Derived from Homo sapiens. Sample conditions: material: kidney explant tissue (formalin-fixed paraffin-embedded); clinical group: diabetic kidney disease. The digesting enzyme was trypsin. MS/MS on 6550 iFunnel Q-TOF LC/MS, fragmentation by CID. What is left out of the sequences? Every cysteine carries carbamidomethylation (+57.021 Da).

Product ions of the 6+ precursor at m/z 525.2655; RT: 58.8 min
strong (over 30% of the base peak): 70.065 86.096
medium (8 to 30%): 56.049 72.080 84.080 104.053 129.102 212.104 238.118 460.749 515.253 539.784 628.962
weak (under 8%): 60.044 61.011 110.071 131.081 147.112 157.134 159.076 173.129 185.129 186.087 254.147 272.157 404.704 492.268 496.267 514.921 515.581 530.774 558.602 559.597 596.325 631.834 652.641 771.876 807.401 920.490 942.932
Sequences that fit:
* KVADALTNAVAHVDDMPNALSALSDLHAHK with a sodium ion in place of a proton (+21.982 Da); the site is not settled (low, 40%)
Annotated peaks:
60.044,S immonium
70.065,P immonium
72.080,V immonium
84.080,K-NH3 immonium
86.096,L/I immonium
104.053,M immonium
110.071,H immonium
129.102,y_1-H2O
131.081,int(SA-CO)
147.112,y_1
157.134,int(AL-CO)
159.076,int(SA)
185.129,int(AL)
186.087,int(NA)
212.104,int(PN)
238.118,y_4-NH3++
254.147,int(ALS-H2O)
272.157,int(ALS)
460.749,y_8++
492.268,y_4
496.267,y_9++
514.921,b_15+++
515.253,b_15+++ M+1
530.774,y_10-H2O++
539.784,y_10++
558.602,b_16+++
596.325,b_12++
628.962,b_18+++
631.834,y_12++
652.641,b_19+++
771.876,b_15++
807.401,y_7
920.490,y_8
942.932,b_18++